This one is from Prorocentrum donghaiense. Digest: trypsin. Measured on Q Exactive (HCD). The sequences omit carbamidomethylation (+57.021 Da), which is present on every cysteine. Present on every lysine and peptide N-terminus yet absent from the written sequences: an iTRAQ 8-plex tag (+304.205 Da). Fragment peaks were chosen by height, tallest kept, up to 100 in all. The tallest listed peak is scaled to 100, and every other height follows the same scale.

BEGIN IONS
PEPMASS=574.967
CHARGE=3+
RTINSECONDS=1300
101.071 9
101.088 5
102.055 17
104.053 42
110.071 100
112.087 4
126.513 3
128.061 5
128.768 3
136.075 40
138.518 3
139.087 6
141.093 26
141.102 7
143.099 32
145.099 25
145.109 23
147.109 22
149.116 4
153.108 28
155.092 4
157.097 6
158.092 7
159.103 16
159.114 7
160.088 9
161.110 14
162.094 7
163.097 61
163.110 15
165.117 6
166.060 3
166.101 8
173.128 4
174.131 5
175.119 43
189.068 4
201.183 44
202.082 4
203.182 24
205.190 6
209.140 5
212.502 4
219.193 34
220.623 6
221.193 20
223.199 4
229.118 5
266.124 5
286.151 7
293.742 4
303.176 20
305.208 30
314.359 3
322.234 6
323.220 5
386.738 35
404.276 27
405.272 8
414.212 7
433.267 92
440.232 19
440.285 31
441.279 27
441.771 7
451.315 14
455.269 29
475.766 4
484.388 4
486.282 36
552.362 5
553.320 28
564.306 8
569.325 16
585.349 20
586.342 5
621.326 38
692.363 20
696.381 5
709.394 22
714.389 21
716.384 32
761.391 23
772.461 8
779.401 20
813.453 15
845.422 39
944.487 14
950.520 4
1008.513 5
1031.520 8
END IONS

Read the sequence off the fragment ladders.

The precursor's neutral mass is 1721.879 Da, given m/z 574.967 and charge 3+.

y series from the C-terminal end, starting value H2O + H+ (19.018):
y1 175.119: +156.101 = R
y2 303.176: +128.057 = Q
y3 440.232: +137.056 = H
y4 553.320: +113.088 = L/I
y5 716.384: +163.064 = Y
y6 845.422: +129.038 = E
y7 944.487: +99.065 = V
y8 1031.520: +87.033 = S
Gap from the last y ion to MH+: 691.37 = a gap, not read here

b series (read from the N-terminus; start 1.007, a proton):
b1 433.267: +432.260 = Q with the terminal +304.21
b2 564.306: +131.039 = M
b3 621.326: +57.020 = G
b4 692.363: +71.037 = A
b5 779.401: +87.038 = S

QMGASVEYLHQR matches; calculated mass 1721.883 Da. The steps do not tell L from I, so the letters chosen there are not shown by the ladders.

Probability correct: 0.99
Fragment ions:
101.071	immonium Q
102.055	immonium E
104.053	immonium M
110.071	immonium H
112.087	immonium R-NH3
136.075	immonium Y
158.092	y(1)-NH3
175.119	y(1)
220.623	y(3)^2+
286.151	y(2)-NH3
303.176	y(2)
405.272	a(1)
414.212	y(6)-H2O^2+
433.267	b(1)
440.232	y(3)
553.320	y(4)
564.306	b(2)
621.326	b(3)
692.363	b(4)
716.384	y(5)
761.391	b(5)-H2O
779.401	b(5)
845.422	y(6)
944.487	y(7)
1031.520	y(8)